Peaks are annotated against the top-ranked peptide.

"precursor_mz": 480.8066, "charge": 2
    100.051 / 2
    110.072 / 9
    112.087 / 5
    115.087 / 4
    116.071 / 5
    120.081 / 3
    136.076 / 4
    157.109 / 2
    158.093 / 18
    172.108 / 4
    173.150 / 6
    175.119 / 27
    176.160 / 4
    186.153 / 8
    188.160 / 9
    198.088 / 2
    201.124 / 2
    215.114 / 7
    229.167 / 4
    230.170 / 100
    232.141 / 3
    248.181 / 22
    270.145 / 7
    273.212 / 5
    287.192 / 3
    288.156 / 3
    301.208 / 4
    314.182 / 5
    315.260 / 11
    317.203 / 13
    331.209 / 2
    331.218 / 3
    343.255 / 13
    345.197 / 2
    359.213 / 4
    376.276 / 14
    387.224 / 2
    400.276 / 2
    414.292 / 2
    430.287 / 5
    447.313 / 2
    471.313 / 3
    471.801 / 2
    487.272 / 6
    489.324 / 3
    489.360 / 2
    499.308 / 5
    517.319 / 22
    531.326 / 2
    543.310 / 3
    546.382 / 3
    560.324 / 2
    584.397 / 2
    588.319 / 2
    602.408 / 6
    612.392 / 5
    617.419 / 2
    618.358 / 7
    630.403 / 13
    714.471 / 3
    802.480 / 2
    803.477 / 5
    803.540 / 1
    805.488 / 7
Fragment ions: 175.119 = y1+, 232.141 = y2+, 331.209 = y3+, 531.326 = y5+, 618.358 = y6+, 343.255 = b1+, 430.287 = b2+, 517.319 = b3+, 630.403 = b4+, 157.109 = y1-H2O+, 158.093 = y1-NH3+, 215.114 = y2-NH3+, 314.182 = y3-NH3+, 499.308 = b3-H2O+, 612.392 = b4-H2O+, 315.260 = a1+, 489.324 = a3+, 602.408 = a4+, 471.801 = parent-H2O++, 270.145 = int SSI-H2O, 288.156 = int SSI, 387.224 = int SSIV, 112.087 = imm. R-NH3, 230.170 = intact tag
Top candidate: [TMT6plex]-ISSIVGR - 99%
Elemental formula: C39[13C]4H78N11[15N]O12
Theoretical neutral mass: 959.5967 Da
Explained intensity: 60%
Backbone bonds with an ion: 6 of 6
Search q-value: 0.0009
Neutral mass: 959.599 Da
Stretches of unproven order: none

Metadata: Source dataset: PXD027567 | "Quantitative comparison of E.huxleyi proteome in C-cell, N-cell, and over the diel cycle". Sample origin: Emiliania huxleyi. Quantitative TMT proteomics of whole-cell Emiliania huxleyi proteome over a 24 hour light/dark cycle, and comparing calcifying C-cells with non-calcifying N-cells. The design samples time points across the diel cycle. Enzymatic digestion was performed using trypsin. Note that the data were acquired on Q Exactive HF with HCD fragmentation.